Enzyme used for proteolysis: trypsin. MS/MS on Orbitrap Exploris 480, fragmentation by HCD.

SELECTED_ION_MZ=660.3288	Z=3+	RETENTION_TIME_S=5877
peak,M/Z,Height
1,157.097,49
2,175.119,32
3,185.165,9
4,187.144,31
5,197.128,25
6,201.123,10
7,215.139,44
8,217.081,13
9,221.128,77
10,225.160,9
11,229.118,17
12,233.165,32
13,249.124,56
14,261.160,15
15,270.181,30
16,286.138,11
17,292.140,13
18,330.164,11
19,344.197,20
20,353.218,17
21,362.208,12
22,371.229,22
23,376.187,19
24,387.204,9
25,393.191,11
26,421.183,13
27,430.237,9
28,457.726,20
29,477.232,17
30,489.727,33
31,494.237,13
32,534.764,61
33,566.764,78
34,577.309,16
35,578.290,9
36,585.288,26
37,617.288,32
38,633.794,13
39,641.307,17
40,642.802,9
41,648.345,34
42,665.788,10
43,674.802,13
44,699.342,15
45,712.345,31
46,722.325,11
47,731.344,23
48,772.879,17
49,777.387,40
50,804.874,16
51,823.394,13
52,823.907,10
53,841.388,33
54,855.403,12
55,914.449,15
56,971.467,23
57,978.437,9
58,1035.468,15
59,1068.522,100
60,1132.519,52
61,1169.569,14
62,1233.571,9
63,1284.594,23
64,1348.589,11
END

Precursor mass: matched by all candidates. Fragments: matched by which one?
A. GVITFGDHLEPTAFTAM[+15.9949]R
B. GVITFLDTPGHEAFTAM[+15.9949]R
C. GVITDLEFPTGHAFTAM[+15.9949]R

Best fit: B
b and y ions matched in the spectrum: 11 for A, 21 for B and 10 for C.

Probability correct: 99%
Matched peaks:
- b_2+, 157.097
- y_1+, 175.119
- b_3+, 270.181
- int PGH, 292.140
- int LDT, 330.164
- int ITF-H2O, 344.197
- b_4-H2O+, 353.218
- int ITF, 362.208
- b_4+, 371.229
- int FLD, 376.187
- y_3+, 393.191
- int PGHE, 421.183
- y_4-CH4SO+, 430.237
- y_8-CH4SO++, 457.726
- int TFLD, 477.232
- y_8++, 489.727
- y_4+, 494.237
- y_10-CH4SO++, 534.764
- y_10++, 566.764
- y_5-CH4SO+, 577.309
- y_11-CH4SO++, 585.288
- y_11++, 617.288
- y_5+, 641.307
- y_12-CH4SO++, 642.802
- y_6-CH4SO+, 648.345
- y_12++, 674.802
- y_13-CH4SO++, 699.342
- y_6+, 712.345
- y_13++, 731.344
- y_14-CH4SO++, 772.879
- y_7-CH4SO+, 777.387
- y_14++, 804.874
- y_7+, 841.388
- y_15++, 855.403
- y_8-CH4SO+, 914.449
- y_9-CH4SO+, 971.467
- y_8+, 978.437
- y_9+, 1035.468
- y_10-CH4SO+, 1068.522
- y_10+, 1132.519
- y_11-CH4SO+, 1169.569
- y_11+, 1233.571
- y_12-CH4SO+, 1284.594
- y_12+, 1348.589